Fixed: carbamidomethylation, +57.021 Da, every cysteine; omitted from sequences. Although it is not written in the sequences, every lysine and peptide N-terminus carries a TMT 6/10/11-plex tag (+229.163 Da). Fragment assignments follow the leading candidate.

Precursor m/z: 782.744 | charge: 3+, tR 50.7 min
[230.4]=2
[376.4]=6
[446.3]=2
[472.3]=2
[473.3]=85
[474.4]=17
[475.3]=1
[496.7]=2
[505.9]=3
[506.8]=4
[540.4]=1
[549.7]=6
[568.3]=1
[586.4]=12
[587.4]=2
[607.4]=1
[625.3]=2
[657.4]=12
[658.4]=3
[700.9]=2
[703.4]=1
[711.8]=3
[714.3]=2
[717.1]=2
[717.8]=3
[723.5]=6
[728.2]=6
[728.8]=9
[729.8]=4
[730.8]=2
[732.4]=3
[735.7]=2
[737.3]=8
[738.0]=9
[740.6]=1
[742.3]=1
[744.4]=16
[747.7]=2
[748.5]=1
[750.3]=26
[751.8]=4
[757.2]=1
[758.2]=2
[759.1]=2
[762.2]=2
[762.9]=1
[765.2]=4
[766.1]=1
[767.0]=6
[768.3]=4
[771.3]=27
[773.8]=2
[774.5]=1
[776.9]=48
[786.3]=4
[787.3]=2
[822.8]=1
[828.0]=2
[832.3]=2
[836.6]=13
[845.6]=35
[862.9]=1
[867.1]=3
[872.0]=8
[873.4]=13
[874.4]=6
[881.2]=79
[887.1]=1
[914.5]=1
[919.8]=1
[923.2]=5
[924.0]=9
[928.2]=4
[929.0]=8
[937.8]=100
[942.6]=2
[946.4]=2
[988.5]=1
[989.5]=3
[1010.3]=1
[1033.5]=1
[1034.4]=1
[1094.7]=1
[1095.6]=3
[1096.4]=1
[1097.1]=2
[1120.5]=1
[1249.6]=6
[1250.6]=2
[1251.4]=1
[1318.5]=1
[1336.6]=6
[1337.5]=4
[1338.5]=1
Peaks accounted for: 376.4 y1 +K, 473.3 y2 +P, 586.4 y3 +I, 786.3 y5 +EA, 873.4 y6 +S, 505.9 y7^2 +H, 446.3 b2 +SE, 732.4 b5 +QGT, 1249.6 b10, 1336.6 b11 +S, 737.3 b12^2 +H, 881.2 b15^2 +SEA, 937.8 b16^2 +I, 714.3 b5-H2O, 836.6 b14-H2O^2, 657.4 y4 or y10^2, 728.8 b12-NH3^2 or b12-H2O^2, 845.6 b14^2 or b6, 776.9 parent-H2O^3, 474.4 y2 iso1, 587.4 y3 iso1, 787.3 y5 iso1, 874.4 y6 iso1, 1250.6 b10 iso1, 1337.5 b11 iso1
Best candidate: SEQGTLTSSESHSEAIPK
Conf.: 0.99
Modifications: only the fixed ones; Elemental formula: C93[13C]8H166N24[15N]2O37; Calculated monoisotopic mass: 2345.2116 Da; Bond coverage: 9 of 17; Protein match: Disks large-associated protein 4 (Dlgap4, B1AZP2); Taxon: Mus musculus; Measured neutral mass: 2345.210 Da

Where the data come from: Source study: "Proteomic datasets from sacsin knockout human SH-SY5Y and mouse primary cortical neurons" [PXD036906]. Sample from Mus musculus. Protease for the digest: trypsin. Ions fragmented via CID. Low-resolution MS/MS; allow 0.5 m/z on fragment masses.